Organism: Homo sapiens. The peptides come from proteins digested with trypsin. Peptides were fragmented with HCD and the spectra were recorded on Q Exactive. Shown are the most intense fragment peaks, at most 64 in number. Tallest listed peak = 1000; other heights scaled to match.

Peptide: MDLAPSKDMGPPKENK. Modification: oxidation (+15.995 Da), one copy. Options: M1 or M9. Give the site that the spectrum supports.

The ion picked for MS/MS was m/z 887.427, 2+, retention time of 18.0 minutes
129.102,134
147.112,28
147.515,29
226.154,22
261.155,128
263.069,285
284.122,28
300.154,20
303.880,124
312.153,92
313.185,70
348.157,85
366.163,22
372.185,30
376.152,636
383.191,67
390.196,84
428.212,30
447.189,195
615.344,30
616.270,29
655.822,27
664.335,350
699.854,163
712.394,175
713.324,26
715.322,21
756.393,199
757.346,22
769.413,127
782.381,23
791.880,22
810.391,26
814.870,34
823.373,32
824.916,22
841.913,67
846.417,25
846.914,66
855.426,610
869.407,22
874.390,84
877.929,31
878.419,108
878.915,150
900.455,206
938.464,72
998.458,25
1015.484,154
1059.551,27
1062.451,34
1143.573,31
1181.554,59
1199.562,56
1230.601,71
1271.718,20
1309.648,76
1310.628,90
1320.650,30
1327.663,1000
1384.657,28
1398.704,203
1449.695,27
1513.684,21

The residue carrying it is M1: M(+15.99)DLAPSKDMGPPKENK. Compatible with b3 at 376.152, y12++ at 664.335 and y12 at 1327.663: M1. Not compatible: M9.

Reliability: 0.99
Assignments:
129.10 → y1-H2O
147.11 → y1
226.15 → internal PK
261.16 → y2
263.07 → b2
300.15 → internal DLA
312.15 → b3-CH4SO
313.19 → internal PSK
348.16 → a3
372.19 → y3-H2O
376.15 → b3
383.19 → b4-CH4SO
390.20 → y3
428.21 → internal PSKD
447.19 → b4
615.34 → y5
616.27 → internal PSKDMG
655.82 → y12-NH3++
664.34 → y12++
699.85 → y13++
712.39 → y6
756.39 → y14++
757.35 → b14++
769.41 → y7
810.39 → b8-CH4SO
855.43 → p-CH4SO++
874.39 → b8
878.42 → p-H2O++
878.92 → p-NH3++
900.46 → y8
998.46 → y9-NH3
1015.48 → y9
1062.45 → b10
1143.57 → y10
1230.60 → y11
1309.65 → y12-H2O
1310.63 → y12-NH3
1320.65 → b13-CH4SO
1327.66 → y12
1384.66 → b13
1398.70 → y13
1449.70 → b14-CH4SO
1513.68 → b14